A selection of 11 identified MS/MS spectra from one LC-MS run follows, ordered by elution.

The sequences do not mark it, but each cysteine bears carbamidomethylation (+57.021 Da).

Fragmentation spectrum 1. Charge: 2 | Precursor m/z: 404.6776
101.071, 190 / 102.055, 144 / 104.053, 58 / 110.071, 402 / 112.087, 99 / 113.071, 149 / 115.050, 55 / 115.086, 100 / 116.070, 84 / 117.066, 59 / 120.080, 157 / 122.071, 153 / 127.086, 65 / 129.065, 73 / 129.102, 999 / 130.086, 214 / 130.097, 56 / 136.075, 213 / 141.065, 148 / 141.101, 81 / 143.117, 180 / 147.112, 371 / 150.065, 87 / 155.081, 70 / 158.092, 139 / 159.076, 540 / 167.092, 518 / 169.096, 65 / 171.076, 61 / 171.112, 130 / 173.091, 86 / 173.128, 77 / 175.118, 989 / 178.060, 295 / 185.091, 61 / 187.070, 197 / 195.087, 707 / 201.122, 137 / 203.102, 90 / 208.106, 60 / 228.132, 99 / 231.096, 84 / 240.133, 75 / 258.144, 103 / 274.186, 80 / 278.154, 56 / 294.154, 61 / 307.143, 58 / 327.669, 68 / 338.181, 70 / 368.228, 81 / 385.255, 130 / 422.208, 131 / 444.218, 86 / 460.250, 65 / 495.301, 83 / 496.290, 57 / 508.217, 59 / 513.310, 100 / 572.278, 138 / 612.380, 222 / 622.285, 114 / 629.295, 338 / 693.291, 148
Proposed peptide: DAAEGSMK (probable)
Fragment assignments: 129.102 y1-18, 159.076 a2, 147.112 y1, 130.086 y1-17, 187.070 b2, 102.055 imm(E), 422.208 y4, 622.285 y6, 104.053 imm(M), 278.154 y2

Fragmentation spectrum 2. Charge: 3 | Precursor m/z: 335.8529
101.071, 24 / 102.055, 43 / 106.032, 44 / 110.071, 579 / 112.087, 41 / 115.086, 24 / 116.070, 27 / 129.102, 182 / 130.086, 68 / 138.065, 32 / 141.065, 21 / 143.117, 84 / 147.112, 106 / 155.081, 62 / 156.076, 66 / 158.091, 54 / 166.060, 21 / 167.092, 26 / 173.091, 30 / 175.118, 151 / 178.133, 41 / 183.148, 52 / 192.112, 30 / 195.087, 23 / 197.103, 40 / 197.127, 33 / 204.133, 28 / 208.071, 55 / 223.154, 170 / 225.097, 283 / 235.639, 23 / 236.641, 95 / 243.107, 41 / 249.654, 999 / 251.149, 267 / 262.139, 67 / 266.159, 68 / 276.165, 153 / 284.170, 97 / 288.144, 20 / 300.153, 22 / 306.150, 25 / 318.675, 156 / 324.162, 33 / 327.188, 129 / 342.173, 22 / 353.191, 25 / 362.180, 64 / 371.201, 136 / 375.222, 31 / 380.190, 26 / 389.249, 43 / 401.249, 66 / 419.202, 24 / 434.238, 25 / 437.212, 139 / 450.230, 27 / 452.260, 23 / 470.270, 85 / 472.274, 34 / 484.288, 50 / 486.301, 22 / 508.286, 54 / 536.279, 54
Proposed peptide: HLEGVVSHK (confident)
Fragment assignments: 110.071 imm(H), 251.149 b2, 129.102 y1-18, 223.154 a2, 276.165 y5-18(2+), 437.212 b4, 371.201 y3, 147.112 y1, 284.170 y2, 470.270 y4, 130.086 y1-17, 266.159 y2-18, 362.180 b3-18, 536.279 b5, 508.286 a5, 102.055 imm(E), 324.162 internal VSH, 380.190 b3, 353.191 y3-18, 419.202 b4-18, 452.260 y4-18, 235.639 y4(2+), 300.153 internal LEG

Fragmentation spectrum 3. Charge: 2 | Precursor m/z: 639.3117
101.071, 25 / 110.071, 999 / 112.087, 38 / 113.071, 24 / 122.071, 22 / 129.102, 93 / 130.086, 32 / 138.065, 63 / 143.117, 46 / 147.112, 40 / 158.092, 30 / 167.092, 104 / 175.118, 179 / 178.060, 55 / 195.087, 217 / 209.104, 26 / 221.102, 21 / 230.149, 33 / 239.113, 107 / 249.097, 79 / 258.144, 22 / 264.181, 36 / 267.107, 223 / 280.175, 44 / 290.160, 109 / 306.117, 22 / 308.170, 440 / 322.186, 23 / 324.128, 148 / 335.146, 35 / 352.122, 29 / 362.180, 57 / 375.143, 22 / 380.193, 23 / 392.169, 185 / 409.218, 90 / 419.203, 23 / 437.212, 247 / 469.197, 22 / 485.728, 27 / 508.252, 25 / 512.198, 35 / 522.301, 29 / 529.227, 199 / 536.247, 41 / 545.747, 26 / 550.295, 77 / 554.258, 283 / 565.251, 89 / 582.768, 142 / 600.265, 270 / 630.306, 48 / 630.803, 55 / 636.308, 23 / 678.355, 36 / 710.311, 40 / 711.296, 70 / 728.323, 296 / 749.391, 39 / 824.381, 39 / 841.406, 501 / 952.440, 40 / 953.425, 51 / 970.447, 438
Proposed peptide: LGHELQAHGCR (confident)
Fragment assignments: 110.071 imm(H), 841.406 y7, 308.170 b3, 970.447 y8, 728.323 y6, 554.258 y9(2+), 600.265 y5, 437.212 b4, 267.107 internal HE, 195.087 internal GH, 529.227 y4, 392.169 y3, 175.118 y1, 324.128 internal GHE, 582.768 y10(2+), 290.160 b3-18, 239.113 internal HE-28, 167.092 internal GH-28, 409.218 a4, 249.097 internal HE-18, 550.295 b5, 711.296 y6-17, 362.180 internal HEL-18, 630.803 precursor-18(2+) 13C, 953.425 y8-17, 630.306 precursor-18(2+), 143.117 a2, 280.175 a3, 952.440 y8-18, 749.391 b7, 824.381 y7-17, 112.087 imm(R-17), 678.355 b6, 335.146 y2, 512.198 y4-17, 158.092 y1-17, 522.301 a5, 485.728 y8(2+), 209.104 internal AH, 545.747 y9-17(2+), 101.071 imm(Q), 508.252 internal HELQ, 380.193 internal HEL, 419.203 b4-18, 306.117 internal GHE-18, 375.143 y3-17

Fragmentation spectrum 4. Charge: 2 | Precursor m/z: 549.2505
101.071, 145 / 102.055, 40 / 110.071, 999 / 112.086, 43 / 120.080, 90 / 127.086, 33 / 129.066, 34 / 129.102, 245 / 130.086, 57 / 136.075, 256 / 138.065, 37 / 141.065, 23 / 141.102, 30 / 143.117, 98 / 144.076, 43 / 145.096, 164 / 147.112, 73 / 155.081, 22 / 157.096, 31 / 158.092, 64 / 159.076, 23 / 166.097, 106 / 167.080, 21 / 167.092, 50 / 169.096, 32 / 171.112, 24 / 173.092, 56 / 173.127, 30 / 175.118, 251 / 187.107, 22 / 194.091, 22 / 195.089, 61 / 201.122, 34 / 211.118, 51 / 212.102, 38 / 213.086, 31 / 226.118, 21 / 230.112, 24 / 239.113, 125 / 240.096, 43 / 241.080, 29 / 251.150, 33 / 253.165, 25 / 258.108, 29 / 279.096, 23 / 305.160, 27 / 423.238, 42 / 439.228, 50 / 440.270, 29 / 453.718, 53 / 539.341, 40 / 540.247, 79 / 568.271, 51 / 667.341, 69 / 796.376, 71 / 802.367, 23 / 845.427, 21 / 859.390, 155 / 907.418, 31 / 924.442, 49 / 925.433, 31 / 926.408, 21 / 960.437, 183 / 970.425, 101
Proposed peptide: HTGSYETFR (confident)
Fragment assignments: 110.071 imm(H), 136.075 imm(Y), 175.118 y1, 960.437 y8, 859.390 y7, 239.113 b2, 120.080 imm(F), 540.247 precursor-18(2+), 158.092 y1-17, 211.118 a2, 112.086 imm(R-17), 423.238 y3, 102.055 imm(E), 305.160 y2-17, 802.367 y6, 159.076 internal TG, 141.065 internal TG-18

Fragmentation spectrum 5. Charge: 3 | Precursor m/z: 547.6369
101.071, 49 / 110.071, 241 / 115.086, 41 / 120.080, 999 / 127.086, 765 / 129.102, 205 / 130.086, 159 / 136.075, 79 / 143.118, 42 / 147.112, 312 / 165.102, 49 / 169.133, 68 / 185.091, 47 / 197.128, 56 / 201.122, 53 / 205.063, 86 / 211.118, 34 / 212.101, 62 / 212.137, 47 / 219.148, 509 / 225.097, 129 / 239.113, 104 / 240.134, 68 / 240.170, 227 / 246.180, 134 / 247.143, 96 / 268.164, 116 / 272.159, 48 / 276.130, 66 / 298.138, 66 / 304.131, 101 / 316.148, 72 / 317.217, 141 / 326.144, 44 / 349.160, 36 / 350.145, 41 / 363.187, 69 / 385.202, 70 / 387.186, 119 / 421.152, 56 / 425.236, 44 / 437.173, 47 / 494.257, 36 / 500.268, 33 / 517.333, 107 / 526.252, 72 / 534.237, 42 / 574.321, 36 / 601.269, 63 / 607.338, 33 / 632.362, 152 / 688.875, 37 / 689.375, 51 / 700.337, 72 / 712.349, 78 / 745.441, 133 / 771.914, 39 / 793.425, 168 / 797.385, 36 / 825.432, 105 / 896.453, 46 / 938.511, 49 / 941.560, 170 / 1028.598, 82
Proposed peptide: VFQTHSPVIDSIAVK (confident)
Fragment assignments: 120.080 imm(F), 219.148 a2, 147.112 y1, 110.071 imm(H), 129.102 y1-18, 941.560 y9, 130.086 y1-17, 632.362 y6, 317.217 y3, 246.180 y2, 745.441 y7, 225.097 internal HS, 387.186 internal DSIA, 517.333 y5, 239.113 internal TH, 247.143 b2, 1028.598 y10, 700.337 b6, 316.148 internal IDS, 169.133 internal PV-28, 298.138 internal IDS-18, 276.130 internal FQ, 197.128 internal PV, 201.122 internal SI, 689.375 y13-17(2+), 101.071 imm(Q), 272.159 internal SIA, 185.091 internal SP, 896.453 b8, 425.236 internal PVID, 326.144 internal THS, 688.875 y13-18(2+), 574.321 y11-18(2+), 797.385 b7, 211.118 internal TH-28

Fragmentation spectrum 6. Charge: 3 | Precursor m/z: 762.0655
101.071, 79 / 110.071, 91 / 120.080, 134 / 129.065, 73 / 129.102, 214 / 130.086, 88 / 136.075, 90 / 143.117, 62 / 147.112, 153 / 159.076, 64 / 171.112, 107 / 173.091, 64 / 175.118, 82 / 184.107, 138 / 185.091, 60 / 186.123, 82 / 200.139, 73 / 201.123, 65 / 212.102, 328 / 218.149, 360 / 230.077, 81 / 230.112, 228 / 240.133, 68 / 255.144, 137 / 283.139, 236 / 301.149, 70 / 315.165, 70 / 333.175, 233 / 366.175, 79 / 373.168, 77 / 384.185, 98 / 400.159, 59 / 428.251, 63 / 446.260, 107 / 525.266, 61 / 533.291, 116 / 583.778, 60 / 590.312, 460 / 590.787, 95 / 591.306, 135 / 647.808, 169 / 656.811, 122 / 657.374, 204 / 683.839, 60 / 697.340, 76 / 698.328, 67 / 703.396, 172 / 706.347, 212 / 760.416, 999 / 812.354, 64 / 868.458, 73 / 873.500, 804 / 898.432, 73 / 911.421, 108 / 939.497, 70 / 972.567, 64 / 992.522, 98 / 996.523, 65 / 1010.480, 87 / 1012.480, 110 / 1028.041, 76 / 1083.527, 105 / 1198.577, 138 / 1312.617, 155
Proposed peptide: AGTATVRPNAGSDNVLGLGSLDAK (confident)
Fragment assignments: 760.416 y8, 873.500 y9, 590.312 y6, 218.149 y2, 212.102 b3-18, 283.139 b4-18, 333.175 y3, 230.112 b3, 129.102 y1-18, 706.347 b15(2+), 703.396 y7, 647.808 b14-18(2+), 1312.617 b14, 147.112 y1, 1198.577 b13, 656.811 b14(2+), 533.291 y5, 446.260 y4, 171.112 internal LG, 992.522 y20(2+), 384.185 b5-18, 590.787 b13-18(2+), 130.086 y1-17, 230.077 internal DN, 101.071 a2, 373.168 internal GSLD, 697.340 b15-18(2+), 1028.041 y21(2+), 200.139 y2-18, 868.458 b9, 129.065 b2, 301.149 b4, 939.497 b10, 315.165 y3-18, 996.523 b11, 201.123 y2-17, 173.091 internal TA, 159.076 internal GT, 972.567 y10, 428.251 y4-18, 143.117 internal LG-28

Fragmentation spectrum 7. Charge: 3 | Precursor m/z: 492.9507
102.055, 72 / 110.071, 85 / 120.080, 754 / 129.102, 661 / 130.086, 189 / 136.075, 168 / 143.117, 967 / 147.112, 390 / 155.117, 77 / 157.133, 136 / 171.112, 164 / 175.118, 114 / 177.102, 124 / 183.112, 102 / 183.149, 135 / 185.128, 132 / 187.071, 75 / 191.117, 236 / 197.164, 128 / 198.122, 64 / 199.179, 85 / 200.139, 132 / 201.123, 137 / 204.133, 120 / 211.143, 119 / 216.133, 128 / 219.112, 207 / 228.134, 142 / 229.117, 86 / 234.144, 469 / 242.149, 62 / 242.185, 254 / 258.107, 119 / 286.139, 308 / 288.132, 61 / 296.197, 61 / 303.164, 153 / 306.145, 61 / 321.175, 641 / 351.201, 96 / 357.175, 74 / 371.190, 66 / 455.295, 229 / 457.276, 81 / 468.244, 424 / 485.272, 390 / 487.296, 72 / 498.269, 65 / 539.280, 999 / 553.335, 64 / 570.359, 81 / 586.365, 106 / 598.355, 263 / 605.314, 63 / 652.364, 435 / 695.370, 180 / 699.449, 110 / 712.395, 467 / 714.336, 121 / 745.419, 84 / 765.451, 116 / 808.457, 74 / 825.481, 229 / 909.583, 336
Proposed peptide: KVGEALNLLAFSSK (confident)
Fragment assignments: 539.280 y5, 120.080 imm(F), 129.102 y1-18, 321.175 y3, 234.144 y2, 712.395 b7, 652.364 y6, 468.244 y4, 485.272 b5, 147.112 y1, 286.139 internal VGE, 598.355 b6, 191.117 internal AF-28, 825.481 b8, 219.112 internal AF, 130.086 y1-17, 695.370 b7-17, 303.164 y3-18, 228.134 internal LN, 157.133 internal AL-28, 185.128 internal AL, 200.139 internal LN-28, 216.133 y2-18, 258.107 internal GEA, 211.143 b2-17, 765.451 y7, 457.276 a5, 570.359 a6, 187.071 internal GE, 808.457 b8-17, 357.175 internal VGEA, 102.055 imm(E), 371.190 internal GEAL, 288.132 internal AFS-18, 306.145 internal AFS

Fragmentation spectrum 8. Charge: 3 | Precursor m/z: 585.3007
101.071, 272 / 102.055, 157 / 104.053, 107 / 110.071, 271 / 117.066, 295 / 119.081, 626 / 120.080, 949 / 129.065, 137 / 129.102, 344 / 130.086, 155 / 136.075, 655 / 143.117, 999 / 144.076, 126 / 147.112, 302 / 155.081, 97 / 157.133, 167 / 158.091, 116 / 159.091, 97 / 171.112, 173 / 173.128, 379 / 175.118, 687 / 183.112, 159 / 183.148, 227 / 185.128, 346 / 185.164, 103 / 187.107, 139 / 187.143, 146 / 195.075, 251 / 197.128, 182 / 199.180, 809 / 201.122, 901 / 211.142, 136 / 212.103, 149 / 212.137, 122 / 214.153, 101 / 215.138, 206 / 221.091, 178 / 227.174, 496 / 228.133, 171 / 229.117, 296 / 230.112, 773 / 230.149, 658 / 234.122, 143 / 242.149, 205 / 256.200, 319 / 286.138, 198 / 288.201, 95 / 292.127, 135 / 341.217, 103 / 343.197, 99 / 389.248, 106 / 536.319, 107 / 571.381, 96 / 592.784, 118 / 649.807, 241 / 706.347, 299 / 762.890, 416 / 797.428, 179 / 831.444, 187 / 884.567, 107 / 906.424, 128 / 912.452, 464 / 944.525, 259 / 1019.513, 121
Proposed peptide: TQLLNFFSLDDERR (probable)
Fragment assignments: 120.080 imm(F), 230.112 b2, 175.118 y1, 762.890 y12(2+), 706.347 y11(2+), 101.071 imm(Q), 649.807 y10(2+), 102.055 imm(E), 212.103 b2-18, 592.784 y9(2+), 158.091 y1-17, 341.217 internal LLN, 343.197 b3

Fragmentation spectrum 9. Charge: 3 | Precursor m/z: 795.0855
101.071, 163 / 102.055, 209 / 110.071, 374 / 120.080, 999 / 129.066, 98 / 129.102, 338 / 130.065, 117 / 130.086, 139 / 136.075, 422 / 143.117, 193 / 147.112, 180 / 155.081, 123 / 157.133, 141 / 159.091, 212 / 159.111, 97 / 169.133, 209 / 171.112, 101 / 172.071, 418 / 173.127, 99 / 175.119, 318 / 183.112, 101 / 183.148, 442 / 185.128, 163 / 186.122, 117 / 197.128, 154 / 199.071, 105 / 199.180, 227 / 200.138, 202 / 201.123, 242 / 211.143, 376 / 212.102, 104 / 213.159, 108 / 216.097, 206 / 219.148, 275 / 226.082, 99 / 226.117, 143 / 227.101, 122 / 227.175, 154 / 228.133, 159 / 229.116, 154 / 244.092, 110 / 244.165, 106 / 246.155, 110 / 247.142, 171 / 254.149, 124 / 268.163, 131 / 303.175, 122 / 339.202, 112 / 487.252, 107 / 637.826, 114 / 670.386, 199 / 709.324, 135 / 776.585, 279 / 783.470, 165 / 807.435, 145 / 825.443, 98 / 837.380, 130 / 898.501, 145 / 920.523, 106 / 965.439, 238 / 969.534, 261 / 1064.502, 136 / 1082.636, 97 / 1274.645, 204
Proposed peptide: GNIPIFEPGLAPLVQQNYEAGR (probable)
Fragment assignments: 120.080 imm(F), 136.075 imm(Y), 172.071 b2, 175.119 y1, 965.439 y8, 102.055 imm(E), 1274.645 y11, 101.071 imm(Q), 1064.502 y9, 709.324 y6, 268.163 internal PGL, 837.380 y7, 303.175 y3, 637.826 y11(2+), 339.202 internal PGLA, 487.252 internal PIFE

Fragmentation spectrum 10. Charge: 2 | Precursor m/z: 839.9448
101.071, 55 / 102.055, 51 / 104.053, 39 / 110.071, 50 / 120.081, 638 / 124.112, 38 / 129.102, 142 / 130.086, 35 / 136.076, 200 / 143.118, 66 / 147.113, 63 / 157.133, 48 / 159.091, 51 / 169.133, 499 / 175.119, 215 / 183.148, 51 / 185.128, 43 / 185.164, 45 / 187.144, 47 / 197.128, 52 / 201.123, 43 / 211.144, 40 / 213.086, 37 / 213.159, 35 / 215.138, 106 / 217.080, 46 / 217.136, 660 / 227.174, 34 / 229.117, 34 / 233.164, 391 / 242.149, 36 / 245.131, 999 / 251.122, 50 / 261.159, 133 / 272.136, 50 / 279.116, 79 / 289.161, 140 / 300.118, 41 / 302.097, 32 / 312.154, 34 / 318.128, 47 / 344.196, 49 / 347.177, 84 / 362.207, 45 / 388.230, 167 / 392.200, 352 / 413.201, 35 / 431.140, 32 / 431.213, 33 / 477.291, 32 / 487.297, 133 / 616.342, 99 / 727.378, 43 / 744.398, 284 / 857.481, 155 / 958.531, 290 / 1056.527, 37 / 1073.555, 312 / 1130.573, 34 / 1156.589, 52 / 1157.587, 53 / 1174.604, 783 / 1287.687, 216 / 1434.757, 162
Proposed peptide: LMFITDTIQEVVNR (confident)
Fragment assignments: 245.131 b2, 1174.604 y10, 217.136 a2, 120.081 imm(F), 233.164 internal FI-28, 392.200 b3, 1073.555 y9, 958.531 y8, 744.398 y6, 1287.687 y11, 175.119 y1, 388.230 y3, 1434.757 y12, 857.481 y7, 289.161 y2, 261.159 internal FI, 487.297 y4, 215.138 internal IT, 616.342 y5, 279.116 internal MF, 101.071 imm(Q), 1157.587 y10-17, 197.128 internal IT-18, 1156.589 y10-18, 102.055 imm(E), 251.122 internal MF-28, 272.136 y2-17, 344.196 internal FIT-18, 187.144 internal IT-28, 318.128 internal TDT, 217.080 internal TD, 362.207 internal FIT, 727.378 y6-17, 201.123 internal EV-28, 300.118 internal TDT-18, 104.053 imm(M), 1056.527 y9-17, 242.149 internal IQ, 229.117 internal EV, 431.213 internal ITDT

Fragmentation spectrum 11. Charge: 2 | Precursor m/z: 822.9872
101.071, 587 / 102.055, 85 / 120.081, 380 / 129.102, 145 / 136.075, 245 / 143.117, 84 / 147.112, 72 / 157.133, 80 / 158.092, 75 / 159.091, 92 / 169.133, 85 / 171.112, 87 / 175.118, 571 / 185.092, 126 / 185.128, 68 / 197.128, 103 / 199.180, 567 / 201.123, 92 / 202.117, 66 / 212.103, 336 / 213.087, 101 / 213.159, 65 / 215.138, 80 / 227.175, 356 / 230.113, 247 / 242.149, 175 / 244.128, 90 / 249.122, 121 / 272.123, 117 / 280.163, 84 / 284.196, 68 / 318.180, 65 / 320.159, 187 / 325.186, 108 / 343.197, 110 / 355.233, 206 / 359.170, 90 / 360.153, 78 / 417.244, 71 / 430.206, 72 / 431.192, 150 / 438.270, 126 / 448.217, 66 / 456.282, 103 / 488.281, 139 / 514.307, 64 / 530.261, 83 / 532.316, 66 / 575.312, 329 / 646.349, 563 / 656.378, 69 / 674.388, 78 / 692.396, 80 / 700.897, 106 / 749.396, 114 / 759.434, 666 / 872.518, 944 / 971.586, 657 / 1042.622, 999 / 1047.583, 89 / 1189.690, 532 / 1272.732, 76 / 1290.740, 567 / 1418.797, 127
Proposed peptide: LLQTFAVLIASALER (confident)
Fragment assignments: 1042.622 y10, 872.518 y8, 759.434 y7, 971.586 y9, 101.071 imm(Q), 175.118 y1, 199.180 a2, 1290.740 y12, 646.349 y6, 1189.690 y11, 120.081 imm(F), 227.175 b2, 212.103 internal QT-18, 575.312 y5, 230.113 internal QT, 355.233 b3, 320.159 internal TFA, 242.149 internal LQ, 488.281 y4, 1418.797 y13, 438.270 b4-18, 249.122 internal TF, 343.197 internal LQT, 325.186 internal LQT-18, 700.897 y13-18(2+), 456.282 b4, 171.112 internal AV, 102.055 imm(E), 143.117 internal AV-28, 157.133 internal IA-28, 674.388 b6, 1272.732 y12-18, 158.092 y1-17, 417.244 y3, 656.378 b6-18, 284.196 internal AVL, 185.128 internal IA, 202.117 internal QT-28, 448.217 internal QTFA, 318.180 internal FAV, 213.159 internal VL

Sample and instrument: The sample was digested using trypsin. MS2 spectra: HCD, acquired on Q Exactive HF.